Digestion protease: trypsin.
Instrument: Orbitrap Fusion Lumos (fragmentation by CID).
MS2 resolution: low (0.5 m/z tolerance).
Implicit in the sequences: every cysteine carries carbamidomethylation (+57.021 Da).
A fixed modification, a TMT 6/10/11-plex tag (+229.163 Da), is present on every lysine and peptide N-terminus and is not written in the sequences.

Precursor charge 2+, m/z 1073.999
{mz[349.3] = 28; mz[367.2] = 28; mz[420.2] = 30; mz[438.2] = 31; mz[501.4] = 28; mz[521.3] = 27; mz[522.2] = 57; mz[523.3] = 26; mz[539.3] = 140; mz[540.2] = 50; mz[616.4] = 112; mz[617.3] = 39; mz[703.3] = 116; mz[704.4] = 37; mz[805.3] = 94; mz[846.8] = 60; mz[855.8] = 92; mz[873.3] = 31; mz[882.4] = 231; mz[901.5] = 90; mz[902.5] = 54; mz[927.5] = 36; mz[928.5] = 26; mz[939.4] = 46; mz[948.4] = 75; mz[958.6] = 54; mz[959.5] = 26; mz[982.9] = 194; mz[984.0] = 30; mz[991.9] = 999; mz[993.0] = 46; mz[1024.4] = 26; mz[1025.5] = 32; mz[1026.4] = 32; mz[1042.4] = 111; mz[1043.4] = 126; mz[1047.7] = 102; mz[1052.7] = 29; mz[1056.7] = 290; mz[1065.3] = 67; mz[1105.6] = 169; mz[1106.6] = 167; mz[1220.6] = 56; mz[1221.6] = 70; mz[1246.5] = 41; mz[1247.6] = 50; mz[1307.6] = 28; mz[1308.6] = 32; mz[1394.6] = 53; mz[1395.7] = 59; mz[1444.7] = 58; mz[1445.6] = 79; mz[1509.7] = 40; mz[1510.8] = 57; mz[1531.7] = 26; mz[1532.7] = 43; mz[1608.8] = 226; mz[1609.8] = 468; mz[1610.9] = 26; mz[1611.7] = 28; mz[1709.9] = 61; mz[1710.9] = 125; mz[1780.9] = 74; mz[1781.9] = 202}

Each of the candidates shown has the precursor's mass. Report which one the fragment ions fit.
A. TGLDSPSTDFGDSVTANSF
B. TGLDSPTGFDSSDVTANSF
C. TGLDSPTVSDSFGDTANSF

B (TGLDSPTGFDSSDVTANSF). b and y ions matched: 13 for A, 21 for B and 13 for C.

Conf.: confident
Annotation:
* 349.3 = y(3)-H2O
* 367.2 = y(3)
* 420.2 = y(4)-H2O
* 438.2 = y(4)
* 501.4 = b(3)
* 521.3 = y(5)-H2O
* 522.2 = y(5)-NH3
* 523.3 = y(5)-NH3 iso1
* 539.3 = y(5)
* 540.2 = y(5) iso1
* 616.4 = b(4)
* 617.3 = b(4) iso1
* 703.3 = b(5)
* 704.4 = b(5) iso1
* 901.5 = b(7)
* 902.5 = b(7) iso1
* 927.5 = y(9)
* 928.5 = y(9) iso1
* 958.6 = b(8)
* 959.5 = b(8) iso1
* 1024.4 = y(10)-H2O
* 1025.5 = y(10)-NH3
* 1042.4 = y(10)
* 1105.6 = b(9)
* 1220.6 = b(10)
* 1246.5 = y(12)
* 1307.6 = b(11)
* 1394.6 = b(12)
* 1444.7 = y(14)
* 1509.7 = b(13)
* 1531.7 = y(15)
* 1608.8 = b(14)
* 1709.9 = b(15)
* 1780.9 = b(16)